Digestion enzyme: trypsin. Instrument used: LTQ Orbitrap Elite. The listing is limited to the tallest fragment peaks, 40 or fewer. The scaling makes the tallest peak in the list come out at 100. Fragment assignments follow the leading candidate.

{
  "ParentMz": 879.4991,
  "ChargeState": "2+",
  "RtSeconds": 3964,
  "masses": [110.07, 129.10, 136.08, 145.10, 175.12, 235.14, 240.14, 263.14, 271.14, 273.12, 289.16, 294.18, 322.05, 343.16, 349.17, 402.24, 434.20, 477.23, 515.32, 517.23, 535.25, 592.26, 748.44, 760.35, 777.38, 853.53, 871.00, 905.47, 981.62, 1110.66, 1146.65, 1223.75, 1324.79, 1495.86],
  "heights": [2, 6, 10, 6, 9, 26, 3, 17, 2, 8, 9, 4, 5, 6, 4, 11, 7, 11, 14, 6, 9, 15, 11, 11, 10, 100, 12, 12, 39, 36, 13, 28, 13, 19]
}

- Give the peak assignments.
  175.12 (y1); 289.16 (y2); 402.24 (y3); 853.53 (y7); 981.62 (y8); 1110.66 (y9); 1223.75 (y10); 1324.79 (y11); 1495.86 (y13); 748.44 (y13²⁺); 263.14 (b2); 434.20 (b4); 535.25 (b5); 777.38 (b7); 905.47 (b8); 517.23 (b5-H2O); 760.35 (b7-NH3); 235.14 (a2); 871.00 (parent-NH3²⁺); 271.14 (int VGN); 273.12 (int GNT); 136.08 (immonium Y)

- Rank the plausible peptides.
  YVGNTLEKPQILLNR
Assignment confidence: 0.99

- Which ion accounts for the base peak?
  m/z 853.53, ion y7, the last 7 residues (PQILLNR), charge 1+.

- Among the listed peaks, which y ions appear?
  y1, y2, y3, y7, y8, y9, y10, y11 and y13.

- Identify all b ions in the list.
  b2, b4, b5, b7 and b8.